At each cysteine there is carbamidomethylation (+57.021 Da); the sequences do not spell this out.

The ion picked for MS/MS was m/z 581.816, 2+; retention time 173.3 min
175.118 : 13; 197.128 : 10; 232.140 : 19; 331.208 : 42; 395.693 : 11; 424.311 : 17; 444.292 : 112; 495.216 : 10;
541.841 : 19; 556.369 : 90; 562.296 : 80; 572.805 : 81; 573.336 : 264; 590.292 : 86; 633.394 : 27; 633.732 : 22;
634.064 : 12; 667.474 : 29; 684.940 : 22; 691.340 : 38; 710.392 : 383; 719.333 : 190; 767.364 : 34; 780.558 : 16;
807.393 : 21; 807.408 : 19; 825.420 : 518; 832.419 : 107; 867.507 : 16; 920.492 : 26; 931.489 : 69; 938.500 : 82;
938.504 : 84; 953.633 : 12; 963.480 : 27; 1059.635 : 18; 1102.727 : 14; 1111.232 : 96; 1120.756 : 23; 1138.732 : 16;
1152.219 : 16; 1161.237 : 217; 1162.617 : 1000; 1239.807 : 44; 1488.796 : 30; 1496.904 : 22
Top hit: [Gln->pyro-Glu]-QLIDHEIVGR
Certainty: 50%
Runners-up: [Gln->pyro-Glu]-QIIDHEIVGR, 50%
The I/L forms fit the peaks equally well.
Precursor neutral mass: 1161.617 Da
Peaks accounted for (best match): 175.118 = y_1; 197.128 = a_2; 232.140 = y_2; 331.208 = y_3; 444.292 = y_4; 495.216 = internal IDHE; 562.296 = a_5; 572.805 = precursor-H2O^2; 573.336 = y_5; 590.292 = b_5; 691.340 = a_6; 710.392 = y_6; 719.333 = b_6; 807.408 = y_7-H2O; 825.420 = y_7; 832.419 = b_7; 920.492 = y_8-H2O; 931.489 = b_8; 938.504 = y_8; 1162.617 = precursor

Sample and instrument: The biological material was derived from Physcomitrium patens. Protein digestion was performed with trypsin. Instrument = LTQ Orbitrap Velos.